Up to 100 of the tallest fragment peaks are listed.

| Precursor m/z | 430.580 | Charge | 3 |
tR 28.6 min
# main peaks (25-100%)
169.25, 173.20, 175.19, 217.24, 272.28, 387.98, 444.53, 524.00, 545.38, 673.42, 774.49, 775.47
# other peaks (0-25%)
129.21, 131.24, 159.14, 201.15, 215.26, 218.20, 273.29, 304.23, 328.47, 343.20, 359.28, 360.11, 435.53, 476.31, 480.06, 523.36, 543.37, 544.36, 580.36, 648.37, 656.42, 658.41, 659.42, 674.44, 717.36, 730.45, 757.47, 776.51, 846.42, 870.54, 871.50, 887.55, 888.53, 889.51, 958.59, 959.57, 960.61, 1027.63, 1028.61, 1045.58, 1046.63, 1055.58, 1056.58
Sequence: LMSALTQLKER (0.99)
Elemental formula: C55H100N16O17S
Calculated monoisotopic mass: 1288.7173 Da
Intensity explained: 51%
Cleavages seen: 8 of 10
Observed mass: 1288.718 Da
Labelled peaks:
175.19,y1
217.24,a2
304.23,y2
328.47,y5-H2O²⁺
387.98,y6²⁺
435.53,y7-H2O²⁺
444.53,y7²⁺
480.06,y8²⁺
523.36,y9²⁺
545.38,y4
656.42,y5-NH3
673.42,y5
674.44,y5 iso1
757.47,y6-NH3
774.49,y6
775.47,y6 iso1
870.54,y7-NH3
887.55,y7
888.53,y7 iso1
958.59,y8
1027.63,y9-H2O
1045.58,y9
1046.63,y9 iso1

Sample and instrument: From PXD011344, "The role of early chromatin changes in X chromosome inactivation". In terms of species, the sample is from Mus musculus. Sample details: strain: TX1072 female embryonic stem cell line or derived clone; material: embryonic stem cell nuclear extract; extract: anti-FLAG immunoprecipitation, on-bead digest. The digesting enzyme was trypsin. Recorded with HCD fragmentation (instrument: Orbitrap Fusion). Fragment masses are of low resolution, good to about 0.5 m/z.